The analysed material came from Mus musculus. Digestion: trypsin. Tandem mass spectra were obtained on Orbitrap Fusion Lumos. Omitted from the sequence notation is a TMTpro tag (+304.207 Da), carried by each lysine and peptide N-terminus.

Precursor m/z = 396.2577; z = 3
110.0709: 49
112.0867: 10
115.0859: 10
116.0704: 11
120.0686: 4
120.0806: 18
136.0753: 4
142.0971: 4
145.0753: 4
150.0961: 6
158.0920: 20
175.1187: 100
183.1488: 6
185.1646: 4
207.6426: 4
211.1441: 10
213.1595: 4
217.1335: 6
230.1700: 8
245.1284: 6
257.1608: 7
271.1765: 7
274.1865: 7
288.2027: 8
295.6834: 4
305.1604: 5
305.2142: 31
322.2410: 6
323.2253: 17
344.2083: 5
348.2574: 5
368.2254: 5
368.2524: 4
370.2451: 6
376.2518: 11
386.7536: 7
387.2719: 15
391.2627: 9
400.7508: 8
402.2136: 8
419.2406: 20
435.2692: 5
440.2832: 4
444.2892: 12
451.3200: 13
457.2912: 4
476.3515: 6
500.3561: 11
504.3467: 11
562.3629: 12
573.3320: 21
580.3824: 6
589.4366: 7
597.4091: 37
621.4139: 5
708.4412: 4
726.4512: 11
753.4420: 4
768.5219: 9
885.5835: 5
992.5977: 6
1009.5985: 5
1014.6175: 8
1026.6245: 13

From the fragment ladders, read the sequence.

The uncharged mass of the precursor at m/z 396.2577 (3+) is 1185.751 Da.

y series, read from the C-terminus, starting from water plus a proton (19.018):
y1 175.1187: +156.1009 = R
y2 274.1865: +99.0678 = V
y3 387.2719: +113.0854 = L/I
y4 500.3561: +113.0842 = L/I
y5 597.4091: +97.0530 = P
y6 726.4512: +129.0421 = E
Gap from the last y ion to MH+: 460.31 = R with the terminal +304.21

The assignment is REPLLVR, and calculation gives its mass as 1185.752 Da. Caveat: nothing in these steps tells L from I.

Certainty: 0.99
Interpreted peaks: y1 (175.1187) | y5 (597.4091) | tag ion (305.2142) | b2-NH3 (573.3320) | y1-NH3 (158.0920) | y3 (387.2719) | a2 (562.3629) | y6 (726.4512) | y4 (500.3561) | imm(R-NH3) (112.0867) | b4²⁺ (400.7508) | y2 (274.1865) | y2-NH3 (257.1608) | y3-NH3 (370.2451) | y5-NH3 (580.3824) | b3²⁺ (344.2083) | b5²⁺ (457.2912) | y6-H2O (708.4412) | b2²⁺ (295.6834)